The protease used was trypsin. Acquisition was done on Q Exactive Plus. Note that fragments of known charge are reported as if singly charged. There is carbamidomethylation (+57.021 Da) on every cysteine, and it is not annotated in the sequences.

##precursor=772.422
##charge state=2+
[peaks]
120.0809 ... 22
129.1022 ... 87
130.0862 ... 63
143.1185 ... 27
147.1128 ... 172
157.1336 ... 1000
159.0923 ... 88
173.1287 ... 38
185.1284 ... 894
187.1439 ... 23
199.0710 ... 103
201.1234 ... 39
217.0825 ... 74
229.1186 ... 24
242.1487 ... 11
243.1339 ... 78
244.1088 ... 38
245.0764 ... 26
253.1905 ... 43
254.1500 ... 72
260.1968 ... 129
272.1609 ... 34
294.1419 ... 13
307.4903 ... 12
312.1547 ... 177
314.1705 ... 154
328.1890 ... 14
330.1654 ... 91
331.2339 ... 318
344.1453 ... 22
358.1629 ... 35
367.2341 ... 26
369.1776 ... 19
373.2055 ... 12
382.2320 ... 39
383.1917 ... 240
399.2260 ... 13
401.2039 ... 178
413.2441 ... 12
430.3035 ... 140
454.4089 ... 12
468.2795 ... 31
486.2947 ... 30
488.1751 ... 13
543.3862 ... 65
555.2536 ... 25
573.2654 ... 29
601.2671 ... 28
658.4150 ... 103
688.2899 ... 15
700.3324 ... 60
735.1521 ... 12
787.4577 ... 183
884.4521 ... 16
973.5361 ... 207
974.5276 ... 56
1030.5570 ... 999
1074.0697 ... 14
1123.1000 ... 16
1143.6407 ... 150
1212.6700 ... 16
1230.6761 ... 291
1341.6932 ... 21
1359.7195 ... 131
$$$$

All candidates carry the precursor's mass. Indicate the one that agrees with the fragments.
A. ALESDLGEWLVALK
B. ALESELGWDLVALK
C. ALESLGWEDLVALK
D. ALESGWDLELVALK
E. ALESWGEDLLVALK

ALESLGWEDLVALK, candidate C.

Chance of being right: 0.99
Annotated peaks:
mz,ion
129.1022,y1-18
130.0862,y1-17
147.1128,y1
157.1336,a2
159.0923,imm(W)
173.1287,int(SL-28)
185.1284,b2
199.0710,int(ES-18)
201.1234,int(SL)
217.0825,int(ES)
229.1186,int(DL)
243.1339,int(LE)
244.1088,int(GW)
245.0764,int(ED)
260.1968,y2
312.1547,int(LES-18)
314.1705,b3
328.1890,int(DLV)
330.1654,int(LES)
331.2339,y3
358.1629,int(EDL)
373.2055,a4
383.1917,b4-18
399.2260,int(DLVA)
401.2039,b4
430.3035,y4
488.1751,int(GWED)
543.3862,y5
658.4150,y6
787.4577,y7
973.5361,y8
1030.5570,y9
1143.6407,y10
1212.6700,y11-18
1230.6761,y11
1341.6932,y12-18
1359.7195,y12